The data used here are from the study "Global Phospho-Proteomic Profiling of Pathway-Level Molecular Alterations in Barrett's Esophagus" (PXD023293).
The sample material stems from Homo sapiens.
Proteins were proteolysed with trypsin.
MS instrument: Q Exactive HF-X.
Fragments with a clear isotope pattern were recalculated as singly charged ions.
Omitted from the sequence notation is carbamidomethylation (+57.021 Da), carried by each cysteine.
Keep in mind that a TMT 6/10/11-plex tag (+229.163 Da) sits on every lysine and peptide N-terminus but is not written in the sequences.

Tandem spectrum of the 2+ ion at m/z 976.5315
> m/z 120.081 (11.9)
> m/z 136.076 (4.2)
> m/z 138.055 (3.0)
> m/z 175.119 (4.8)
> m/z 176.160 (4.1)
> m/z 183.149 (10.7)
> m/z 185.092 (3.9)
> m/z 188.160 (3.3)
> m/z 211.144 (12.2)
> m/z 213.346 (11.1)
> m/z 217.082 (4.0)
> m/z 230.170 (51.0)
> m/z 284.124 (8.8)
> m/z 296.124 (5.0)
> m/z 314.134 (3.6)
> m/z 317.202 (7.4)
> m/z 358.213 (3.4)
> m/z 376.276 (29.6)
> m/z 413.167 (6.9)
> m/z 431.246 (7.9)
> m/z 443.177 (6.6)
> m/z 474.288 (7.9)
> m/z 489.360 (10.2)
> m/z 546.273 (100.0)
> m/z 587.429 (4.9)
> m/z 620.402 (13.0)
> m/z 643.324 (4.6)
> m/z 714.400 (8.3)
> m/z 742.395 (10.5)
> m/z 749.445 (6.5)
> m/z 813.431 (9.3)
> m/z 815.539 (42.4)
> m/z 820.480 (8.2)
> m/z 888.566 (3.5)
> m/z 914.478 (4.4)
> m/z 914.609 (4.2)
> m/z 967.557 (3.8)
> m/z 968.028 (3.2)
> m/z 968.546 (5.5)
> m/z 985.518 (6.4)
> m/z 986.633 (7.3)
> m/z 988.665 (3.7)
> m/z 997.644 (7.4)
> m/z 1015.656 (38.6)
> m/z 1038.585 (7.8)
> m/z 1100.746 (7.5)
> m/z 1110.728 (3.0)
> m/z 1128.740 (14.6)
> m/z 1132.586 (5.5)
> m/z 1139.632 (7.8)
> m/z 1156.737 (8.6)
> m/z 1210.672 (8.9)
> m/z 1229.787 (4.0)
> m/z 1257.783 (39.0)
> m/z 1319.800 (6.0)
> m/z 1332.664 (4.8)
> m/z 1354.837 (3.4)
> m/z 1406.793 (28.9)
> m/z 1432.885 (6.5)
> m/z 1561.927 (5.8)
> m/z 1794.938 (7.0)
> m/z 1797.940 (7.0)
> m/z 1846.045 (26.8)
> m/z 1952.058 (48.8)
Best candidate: SNDPVATAFAEMLK (0.99)
Modified residues: only the fixed ones; Elemental formula: C81[13C]8H144N18[15N]2O26S; Precursor error: -0.3 ppm; Cleavages seen: 13 of 13; Source protein: Tropomodulin-3 (TMOD3, Q9NYL9); Measured neutral mass: 1951.048 Da
Peak labels: 546.273 (b3); 230.170 (intact tag); 1952.058 (p); 376.276 (y1); 1406.793 (y11); 620.402 (y3); 120.081 (immonium F); 742.395 (b5); 489.360 (y2); 813.431 (b6); 1210.672 (y9); 714.400 (a5); 820.480 (y5); 431.246 (b2); 1038.585 (y7); 1139.632 (y8); 317.202 (b1); 749.445 (y4); 985.518 (b8); 1132.586 (b9); 1332.664 (b11); 643.324 (b4); 914.478 (b7); 967.557 (y6); 968.028 (p-NH3++)